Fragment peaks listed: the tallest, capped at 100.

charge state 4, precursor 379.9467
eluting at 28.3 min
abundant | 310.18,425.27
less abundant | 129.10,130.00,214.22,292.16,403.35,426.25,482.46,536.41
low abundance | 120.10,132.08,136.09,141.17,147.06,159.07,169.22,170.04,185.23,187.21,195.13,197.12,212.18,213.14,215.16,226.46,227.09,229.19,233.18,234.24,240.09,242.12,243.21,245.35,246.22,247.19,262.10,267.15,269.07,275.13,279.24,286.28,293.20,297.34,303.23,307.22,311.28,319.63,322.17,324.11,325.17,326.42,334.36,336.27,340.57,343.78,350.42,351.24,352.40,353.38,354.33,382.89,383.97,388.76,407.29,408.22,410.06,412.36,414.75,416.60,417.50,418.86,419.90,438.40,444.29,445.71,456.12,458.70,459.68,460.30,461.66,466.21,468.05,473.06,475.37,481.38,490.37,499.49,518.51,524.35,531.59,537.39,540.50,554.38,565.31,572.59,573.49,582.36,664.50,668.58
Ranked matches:
* [Carbamidomethyl]-ALEHKVDLEDYK (very low, 35%)
* ALEHK[Carbamidomethyl]VDLEDYK (very low, 20%)
* ALEH[Carbamidomethyl]KVDLEDYK (very low, 15%)
* ALE[Carbamidomethyl]HKVDLEDYK (very low, 5%)
The peaks do not settle the modification site.
Precursor neutral mass: 1515.758 Da
Labelled peaks (top candidate): 310.18 -> y2+ | 425.27 -> y3+ | 426.25 -> y3+ isotope | 129.10 -> b1+ | 214.22 -> a2+ | 482.46 -> b8++ | 403.35 -> b10+++ | 292.16 -> y2-H2O+ | 147.06 -> y1+ | 242.12 -> b2+ | 136.09 -> imm. Y

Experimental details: The material is from Ovis aries. Sample details: strain: Ile-de-France; material: granulosa cells from preovulatory follicles; fraction: gel band 3. Proteins were subjected to digestion with trypsin. Analysis was carried out on LTQ Orbitrap Velos. Expect fragment mass errors of up to 0.5 m/z.